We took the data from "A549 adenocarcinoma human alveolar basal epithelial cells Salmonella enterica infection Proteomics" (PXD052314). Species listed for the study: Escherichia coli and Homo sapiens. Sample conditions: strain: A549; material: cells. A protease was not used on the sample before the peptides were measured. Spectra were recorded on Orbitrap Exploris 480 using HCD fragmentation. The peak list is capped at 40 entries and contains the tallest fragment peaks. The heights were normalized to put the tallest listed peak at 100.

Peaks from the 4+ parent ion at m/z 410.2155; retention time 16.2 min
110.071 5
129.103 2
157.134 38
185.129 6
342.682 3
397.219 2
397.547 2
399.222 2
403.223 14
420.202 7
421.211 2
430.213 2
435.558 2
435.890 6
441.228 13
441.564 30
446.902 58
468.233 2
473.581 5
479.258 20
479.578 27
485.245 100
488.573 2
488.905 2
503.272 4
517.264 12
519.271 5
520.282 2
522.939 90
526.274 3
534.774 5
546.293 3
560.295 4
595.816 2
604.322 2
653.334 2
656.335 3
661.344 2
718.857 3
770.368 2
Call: ALDNRAARNHVNRM
Match probability: 99%
Precursor mass error: +0.0 ppm; Backbone bonds with an ion: 8 of 13; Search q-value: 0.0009; Measured neutral mass: 1636.833 Da; Order not shown by the fragments: N4-R5, A6-R8, N12-M14
Peak annotations: 485.245 -> y12^3, 522.939 -> y13^3, 446.902 -> y11^3, 157.134 -> a2, 420.202 -> y3, 185.129 -> b2, 110.071 -> H immonium, 519.271 -> y4, 534.774 -> y9^2, 560.295 -> b10^2, 718.857 -> y12-NH3^2, 656.335 -> y5, 604.322 -> y10-NH3^2, 661.344 -> y11-NH3^2, 770.368 -> y6